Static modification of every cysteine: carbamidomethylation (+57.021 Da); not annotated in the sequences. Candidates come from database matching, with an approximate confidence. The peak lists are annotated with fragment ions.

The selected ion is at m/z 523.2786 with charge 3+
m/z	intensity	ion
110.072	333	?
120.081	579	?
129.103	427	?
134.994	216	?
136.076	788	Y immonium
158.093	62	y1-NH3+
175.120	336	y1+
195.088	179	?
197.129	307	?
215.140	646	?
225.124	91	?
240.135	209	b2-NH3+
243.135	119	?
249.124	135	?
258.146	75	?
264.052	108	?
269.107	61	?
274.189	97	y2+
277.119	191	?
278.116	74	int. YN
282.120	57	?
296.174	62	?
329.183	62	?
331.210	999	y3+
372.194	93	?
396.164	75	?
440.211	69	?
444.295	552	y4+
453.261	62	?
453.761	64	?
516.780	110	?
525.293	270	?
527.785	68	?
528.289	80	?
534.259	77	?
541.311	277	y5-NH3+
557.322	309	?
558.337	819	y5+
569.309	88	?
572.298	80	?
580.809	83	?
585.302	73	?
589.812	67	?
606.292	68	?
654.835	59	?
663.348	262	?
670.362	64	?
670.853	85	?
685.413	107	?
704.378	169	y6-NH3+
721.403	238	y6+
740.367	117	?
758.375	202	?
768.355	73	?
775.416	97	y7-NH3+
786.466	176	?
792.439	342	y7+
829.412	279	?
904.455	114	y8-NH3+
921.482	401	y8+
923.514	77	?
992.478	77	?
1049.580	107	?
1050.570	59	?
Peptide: QKYAREAYNLGVR
Confidence: very likely, 90%
Competing matches: none
Chemical formula: C69H110N22O20
Calculated monoisotopic mass: 1566.8267 Da
Precursor error: -8.1 ppm
Neutral mass: 1566.814 Da

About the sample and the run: The sample is from Homo sapiens. MS2 fragmentation method: HCD.